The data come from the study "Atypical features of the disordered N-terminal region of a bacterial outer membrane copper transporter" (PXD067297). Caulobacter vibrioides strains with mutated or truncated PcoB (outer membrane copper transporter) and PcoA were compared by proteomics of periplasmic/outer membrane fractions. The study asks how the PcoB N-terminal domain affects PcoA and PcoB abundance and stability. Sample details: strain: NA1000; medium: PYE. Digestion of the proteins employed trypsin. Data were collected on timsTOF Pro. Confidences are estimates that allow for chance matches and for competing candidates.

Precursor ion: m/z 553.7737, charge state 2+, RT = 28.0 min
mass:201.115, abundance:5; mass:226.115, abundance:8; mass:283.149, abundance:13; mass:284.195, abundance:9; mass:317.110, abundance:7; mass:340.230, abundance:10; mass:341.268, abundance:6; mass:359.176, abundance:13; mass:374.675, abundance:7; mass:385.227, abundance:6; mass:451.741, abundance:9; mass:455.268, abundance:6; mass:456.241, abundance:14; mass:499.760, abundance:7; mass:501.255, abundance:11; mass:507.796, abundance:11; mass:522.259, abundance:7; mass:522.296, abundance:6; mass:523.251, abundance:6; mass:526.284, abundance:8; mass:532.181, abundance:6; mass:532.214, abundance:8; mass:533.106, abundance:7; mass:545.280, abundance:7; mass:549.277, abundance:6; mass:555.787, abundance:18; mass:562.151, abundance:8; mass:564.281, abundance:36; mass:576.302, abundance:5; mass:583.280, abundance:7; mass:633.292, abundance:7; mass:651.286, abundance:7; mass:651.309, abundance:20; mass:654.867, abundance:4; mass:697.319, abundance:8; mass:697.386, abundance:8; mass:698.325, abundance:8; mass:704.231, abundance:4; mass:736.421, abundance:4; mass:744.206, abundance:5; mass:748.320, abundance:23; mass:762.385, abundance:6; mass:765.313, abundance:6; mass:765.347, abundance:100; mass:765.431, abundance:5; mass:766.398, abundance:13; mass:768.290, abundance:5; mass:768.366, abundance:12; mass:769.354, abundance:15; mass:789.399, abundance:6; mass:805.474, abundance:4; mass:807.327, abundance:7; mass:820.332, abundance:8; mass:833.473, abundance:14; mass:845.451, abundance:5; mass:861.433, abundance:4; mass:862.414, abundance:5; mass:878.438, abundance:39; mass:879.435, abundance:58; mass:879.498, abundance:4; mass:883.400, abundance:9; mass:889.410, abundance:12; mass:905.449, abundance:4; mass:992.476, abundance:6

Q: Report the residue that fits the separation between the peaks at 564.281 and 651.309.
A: Gap 87.028: serine (S), residue mass 87.032.

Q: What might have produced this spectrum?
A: DILNSPYER, almost certain, 98%

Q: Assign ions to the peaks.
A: b4 (456.241), y4 (564.281), y5-18 (633.292), y5 (651.309), y6-17 (748.320), y6 (765.347), y7 (878.438)

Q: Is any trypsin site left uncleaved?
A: It has none.

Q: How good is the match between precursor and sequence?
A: Calculation gives m/z 553.7775, hence an error of -6.8 ppm.